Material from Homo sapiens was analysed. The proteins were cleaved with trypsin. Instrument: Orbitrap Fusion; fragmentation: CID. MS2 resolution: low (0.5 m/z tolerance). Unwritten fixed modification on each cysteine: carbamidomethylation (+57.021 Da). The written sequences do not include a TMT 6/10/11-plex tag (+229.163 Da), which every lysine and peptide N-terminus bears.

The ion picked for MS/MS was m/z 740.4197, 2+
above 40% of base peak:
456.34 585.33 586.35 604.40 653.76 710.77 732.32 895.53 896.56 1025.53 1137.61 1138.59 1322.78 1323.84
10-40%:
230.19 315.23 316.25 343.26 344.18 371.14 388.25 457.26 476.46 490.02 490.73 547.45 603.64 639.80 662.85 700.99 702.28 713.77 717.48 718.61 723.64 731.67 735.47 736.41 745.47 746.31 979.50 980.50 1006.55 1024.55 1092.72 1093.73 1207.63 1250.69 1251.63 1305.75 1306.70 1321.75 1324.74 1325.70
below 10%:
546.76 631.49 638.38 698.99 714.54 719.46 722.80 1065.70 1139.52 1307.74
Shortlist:
1. LLECPHLNVR	99%
Mods: only the fixed ones | Formula: C62[13C]4H111N18[15N]O17S | Theoretical neutral mass: 1478.8231 Da | Error: +1.2 ppm | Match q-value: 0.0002 | Source protein: Importin-4 (IPO4, Q8TEX9) | Measured neutral mass: 1478.825 Da
Peaks accounted for:
ion	m/z
b3	585.33
y7	895.53
y9	1137.61
b2	456.34
y8	1024.55
b1	343.26
precursor-H2O²⁺	731.67
a4	717.48
y6	735.47
a1	315.23
y6 iso1	736.41
b6	979.50
b9	1305.75
b4	745.47
y8-H2O	1006.55
b7	1092.72
y3-NH3	371.14
y3	388.25
y5	638.38